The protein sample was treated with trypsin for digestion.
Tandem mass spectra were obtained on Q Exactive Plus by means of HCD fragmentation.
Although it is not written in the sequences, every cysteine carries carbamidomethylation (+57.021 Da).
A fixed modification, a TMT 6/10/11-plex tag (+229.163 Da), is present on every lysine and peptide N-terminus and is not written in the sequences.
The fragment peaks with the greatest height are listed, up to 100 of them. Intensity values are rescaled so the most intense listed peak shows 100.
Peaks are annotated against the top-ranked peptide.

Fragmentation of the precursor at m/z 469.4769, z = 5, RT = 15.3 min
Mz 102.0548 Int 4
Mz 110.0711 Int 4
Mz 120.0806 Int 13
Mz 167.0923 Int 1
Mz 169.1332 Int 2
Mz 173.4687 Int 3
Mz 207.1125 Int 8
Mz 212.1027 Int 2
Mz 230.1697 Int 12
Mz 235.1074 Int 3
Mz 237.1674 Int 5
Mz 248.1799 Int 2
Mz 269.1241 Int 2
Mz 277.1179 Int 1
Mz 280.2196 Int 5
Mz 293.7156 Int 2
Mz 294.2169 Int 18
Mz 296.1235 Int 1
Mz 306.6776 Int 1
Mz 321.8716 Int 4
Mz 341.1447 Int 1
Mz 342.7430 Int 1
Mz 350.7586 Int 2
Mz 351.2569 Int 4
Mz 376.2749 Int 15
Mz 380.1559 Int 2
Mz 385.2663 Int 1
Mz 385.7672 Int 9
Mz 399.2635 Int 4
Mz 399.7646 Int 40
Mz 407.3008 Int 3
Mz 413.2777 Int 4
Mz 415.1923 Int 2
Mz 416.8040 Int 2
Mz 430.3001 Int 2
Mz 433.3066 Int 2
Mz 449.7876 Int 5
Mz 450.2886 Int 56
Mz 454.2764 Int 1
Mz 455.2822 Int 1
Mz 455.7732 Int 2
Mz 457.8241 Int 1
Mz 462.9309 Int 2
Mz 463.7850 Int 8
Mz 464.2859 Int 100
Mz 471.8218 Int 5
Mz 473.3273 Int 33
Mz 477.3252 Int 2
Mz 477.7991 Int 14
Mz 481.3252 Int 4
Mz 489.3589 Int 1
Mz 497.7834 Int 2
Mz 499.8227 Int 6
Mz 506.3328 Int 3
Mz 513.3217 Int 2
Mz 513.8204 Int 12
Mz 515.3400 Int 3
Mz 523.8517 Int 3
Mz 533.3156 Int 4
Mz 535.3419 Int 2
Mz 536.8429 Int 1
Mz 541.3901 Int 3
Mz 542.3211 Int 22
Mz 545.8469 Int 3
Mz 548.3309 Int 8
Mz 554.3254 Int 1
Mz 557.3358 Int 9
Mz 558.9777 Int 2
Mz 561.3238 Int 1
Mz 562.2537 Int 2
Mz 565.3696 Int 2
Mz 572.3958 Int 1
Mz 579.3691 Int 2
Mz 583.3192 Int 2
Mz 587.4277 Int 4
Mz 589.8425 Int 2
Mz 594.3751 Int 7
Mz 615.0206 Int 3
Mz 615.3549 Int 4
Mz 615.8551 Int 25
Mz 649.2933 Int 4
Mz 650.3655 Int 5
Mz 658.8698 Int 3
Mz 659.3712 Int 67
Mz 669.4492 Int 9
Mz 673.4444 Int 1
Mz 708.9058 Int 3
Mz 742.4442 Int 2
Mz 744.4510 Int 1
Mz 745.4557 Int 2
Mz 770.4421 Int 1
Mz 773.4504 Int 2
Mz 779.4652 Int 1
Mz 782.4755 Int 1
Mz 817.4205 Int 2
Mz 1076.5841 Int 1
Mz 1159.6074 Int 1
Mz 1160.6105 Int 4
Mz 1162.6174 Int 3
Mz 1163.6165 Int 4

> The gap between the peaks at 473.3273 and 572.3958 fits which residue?
The spacing comes out at 99.0685. That corresponds to valine (V), residue mass 99.0684.

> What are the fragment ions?
y1 +K at 376.2749, y2 +P at 473.3273, y2²⁺ at 237.1674, y3 +V at 572.3958, y4 +P at 669.4492, y5²⁺ +R at 413.2777, y6²⁺ +E at 477.7991, y7²⁺ +E at 542.3211, y8²⁺ +F at 615.8551, y9²⁺ +S at 659.3712, y10²⁺ +V at 708.9058, b1 +K at 587.4277, b1²⁺ at 294.2169, b2²⁺ +P at 342.7430, b3²⁺ +N at 399.7646, b4²⁺ +E at 464.2859, b5²⁺ +V at 513.8204, b6²⁺ +S at 557.3358, b10³⁺ at 558.9777, y7-H2O²⁺ at 533.3156, y9-H2O²⁺ at 650.3655, b4-H2O²⁺ at 455.2822, b4-NH3²⁺ at 455.7732, b6-H2O²⁺ at 548.3309, internal SF-CO at 207.1125, internal PN at 212.1027, internal SF at 235.1074, internal FE at 277.1179, internal PNE at 341.1447, internal EER at 415.1923, immonium E at 102.0548, immonium F at 120.0806, cleaved tag at 230.1697

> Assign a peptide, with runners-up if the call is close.
KPNEVSFEERPVPK (prob. 0.99)

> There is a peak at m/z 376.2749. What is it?
That's y1 at m/z 376.2749, in other words the last residue (K), charge 1+.

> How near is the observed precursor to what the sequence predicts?
The calculated m/z is 469.4786, so the error is -3.6 ppm.